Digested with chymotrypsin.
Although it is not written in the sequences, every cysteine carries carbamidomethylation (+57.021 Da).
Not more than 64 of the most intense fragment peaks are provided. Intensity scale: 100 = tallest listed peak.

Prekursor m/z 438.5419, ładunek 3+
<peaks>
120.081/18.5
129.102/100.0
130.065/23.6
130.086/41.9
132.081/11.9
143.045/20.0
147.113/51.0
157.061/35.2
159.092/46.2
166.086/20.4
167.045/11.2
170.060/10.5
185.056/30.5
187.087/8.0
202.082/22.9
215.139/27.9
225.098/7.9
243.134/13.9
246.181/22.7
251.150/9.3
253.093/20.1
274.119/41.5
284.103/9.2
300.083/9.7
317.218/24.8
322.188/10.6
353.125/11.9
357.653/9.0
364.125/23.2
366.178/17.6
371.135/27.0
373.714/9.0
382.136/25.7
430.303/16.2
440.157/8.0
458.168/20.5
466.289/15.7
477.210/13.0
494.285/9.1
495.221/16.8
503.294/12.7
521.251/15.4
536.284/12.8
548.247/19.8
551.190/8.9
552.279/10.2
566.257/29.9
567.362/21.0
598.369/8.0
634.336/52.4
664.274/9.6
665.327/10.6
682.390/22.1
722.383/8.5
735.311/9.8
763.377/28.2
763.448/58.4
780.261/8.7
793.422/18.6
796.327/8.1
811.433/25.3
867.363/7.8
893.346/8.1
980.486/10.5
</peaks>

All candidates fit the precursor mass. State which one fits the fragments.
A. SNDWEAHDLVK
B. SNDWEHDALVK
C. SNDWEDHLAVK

SNDWEDHLAVK, option C. b and y ions matched: 5 for A, 6 for B and 8 for C.

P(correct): 0.99
What each peak is: 147.113 y1, 246.181 y2, 317.218 y3, 430.303 y4, 567.362 y5, 682.390 y6, 811.433 y7, 202.082 b2, 129.102 y1-H2O, 130.086 y1-NH3, 793.422 y7-H2O, 980.486 y8-NH3, 185.056 b2-NH3, 300.083 b3-NH3, 322.188 int(HLA), 364.125 int(EDH-H2O), 366.178 int(DHL), 382.136 int(EDH), 495.221 int(EDHL), 159.092 imm. W